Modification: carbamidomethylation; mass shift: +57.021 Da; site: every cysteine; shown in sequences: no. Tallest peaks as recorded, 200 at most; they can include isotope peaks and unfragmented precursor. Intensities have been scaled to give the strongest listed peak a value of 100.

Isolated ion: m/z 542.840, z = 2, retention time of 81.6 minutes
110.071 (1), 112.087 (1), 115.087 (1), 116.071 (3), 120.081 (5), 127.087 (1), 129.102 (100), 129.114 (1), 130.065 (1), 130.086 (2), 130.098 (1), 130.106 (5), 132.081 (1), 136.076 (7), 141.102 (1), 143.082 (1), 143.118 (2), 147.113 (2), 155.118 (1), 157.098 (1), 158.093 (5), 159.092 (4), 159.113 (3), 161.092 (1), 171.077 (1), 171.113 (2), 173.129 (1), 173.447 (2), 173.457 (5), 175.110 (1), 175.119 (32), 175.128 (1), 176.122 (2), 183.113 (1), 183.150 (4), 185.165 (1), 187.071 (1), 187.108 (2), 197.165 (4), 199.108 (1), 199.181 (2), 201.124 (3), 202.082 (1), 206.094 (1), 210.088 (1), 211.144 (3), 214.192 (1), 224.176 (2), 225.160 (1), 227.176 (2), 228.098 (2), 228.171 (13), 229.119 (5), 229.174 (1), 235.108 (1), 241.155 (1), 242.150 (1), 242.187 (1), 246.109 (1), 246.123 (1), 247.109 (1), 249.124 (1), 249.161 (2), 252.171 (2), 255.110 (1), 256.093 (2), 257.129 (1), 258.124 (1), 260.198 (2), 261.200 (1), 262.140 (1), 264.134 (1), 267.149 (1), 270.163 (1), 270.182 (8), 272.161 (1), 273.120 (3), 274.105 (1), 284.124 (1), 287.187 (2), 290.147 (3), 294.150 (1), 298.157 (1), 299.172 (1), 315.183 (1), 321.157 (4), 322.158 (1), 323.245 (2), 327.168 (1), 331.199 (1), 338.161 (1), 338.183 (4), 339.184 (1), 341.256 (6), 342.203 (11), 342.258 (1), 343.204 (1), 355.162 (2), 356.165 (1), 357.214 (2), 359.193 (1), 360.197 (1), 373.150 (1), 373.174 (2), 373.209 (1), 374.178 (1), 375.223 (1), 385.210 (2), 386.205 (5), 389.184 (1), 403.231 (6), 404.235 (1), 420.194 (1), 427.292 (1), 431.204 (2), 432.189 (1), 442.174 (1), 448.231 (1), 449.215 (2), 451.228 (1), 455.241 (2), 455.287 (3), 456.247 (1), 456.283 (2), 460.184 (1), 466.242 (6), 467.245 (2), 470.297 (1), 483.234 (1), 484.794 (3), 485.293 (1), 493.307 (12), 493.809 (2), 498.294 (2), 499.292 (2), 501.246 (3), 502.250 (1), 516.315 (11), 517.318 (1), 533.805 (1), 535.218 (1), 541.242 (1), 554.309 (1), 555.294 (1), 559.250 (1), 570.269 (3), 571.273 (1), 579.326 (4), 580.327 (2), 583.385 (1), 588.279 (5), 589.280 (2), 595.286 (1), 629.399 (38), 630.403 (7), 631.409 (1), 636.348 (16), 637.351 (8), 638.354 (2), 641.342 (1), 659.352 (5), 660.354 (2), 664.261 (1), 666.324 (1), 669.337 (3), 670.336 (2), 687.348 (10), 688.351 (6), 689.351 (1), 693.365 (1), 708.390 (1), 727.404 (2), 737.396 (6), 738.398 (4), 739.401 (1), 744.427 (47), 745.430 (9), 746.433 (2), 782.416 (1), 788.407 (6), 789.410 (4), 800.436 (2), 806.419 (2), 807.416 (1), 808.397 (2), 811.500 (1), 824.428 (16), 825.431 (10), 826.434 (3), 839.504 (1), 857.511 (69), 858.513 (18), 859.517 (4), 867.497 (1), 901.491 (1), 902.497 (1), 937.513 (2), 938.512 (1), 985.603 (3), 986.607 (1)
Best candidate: VKIDLILDR, 99%
Modifications: none
Molecular formula: C49H89N13O14
Backbone bonds with an ion: 8 of 8
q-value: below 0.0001
Source protein: Trigger factor (tig, Q8R5Z2)
Residues: 354-362
Peak identities: {"175.119": "y1 +R", "290.147": "y2 +D", "403.231": "y3 +L", "516.315": "y4 +I", "629.399": "y5 +L", "744.427": "y6 +D", "857.511": "y7 +I", "985.603": "y8 +K", "493.307": "y8++", "228.171": "b2 +VK", "341.256": "b3 +I", "456.283": "b4 +D", "158.093": "y1-NH3", "273.120": "y2-NH3", "386.205": "y3-NH3", "727.404": "y6-NH3", "839.504": "y7-H2O", "484.794": "y8-NH3++", "211.144": "b2-NH3", "323.245": "b3-H2O", "199.181": "internal LI-CO", "201.124": "internal ID-CO", "214.192": "internal KI-CO", "227.176": "internal LI", "229.119": "internal ID", "242.187": "internal KI", "342.203": "internal IDL", "357.214": "internal KID", "455.287": "internal IDLI", "470.297": "internal KIDL", "112.087": "R-NH3 immonium", "129.114": "R immonium", "176.122": "y1 iso1", "229.174": "b2 iso1", "342.258": "b3 iso1", "343.204": "internal IDL iso1", "404.235": "y3 iso1", "485.293": "y8-NH3++ iso1", "493.809": "y8++ iso1", "517.318": "y4 iso1", "630.403": "y5 iso1", "631.409": "y5 iso2", "745.430": "y6 iso1", "746.433": "y6 iso2", "858.513": "y7 iso1", "859.517": "y7 iso2", "986.607": "y8 iso1"}
Another precursor seems to contribute: KWADSVISTGLQYR, charge 3, m/z 541.95; its peaks: b2 315.183, y2 338.183, y3 466.242, b4 501.246, y4 579.326, b5 588.279, y5 636.348, b6 687.348, y6 737.396, b7 800.436, y7 824.428, y8 937.513

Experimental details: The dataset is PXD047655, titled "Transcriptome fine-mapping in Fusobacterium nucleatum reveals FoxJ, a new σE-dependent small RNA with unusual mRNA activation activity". The sample material stems from Fusobacterium nucleatum subsp. nucleatum ATCC 23726. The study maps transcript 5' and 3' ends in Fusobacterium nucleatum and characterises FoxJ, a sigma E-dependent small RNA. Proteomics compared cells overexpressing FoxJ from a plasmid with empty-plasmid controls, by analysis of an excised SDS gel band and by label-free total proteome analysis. Conditions of this sample: strain: ATCC 23726; material: cells; genome: NZ_CP028109.1. The protease here was trypsin. The mass spectrometer used was Orbitrap Fusion, with HCD as the fragmentation method.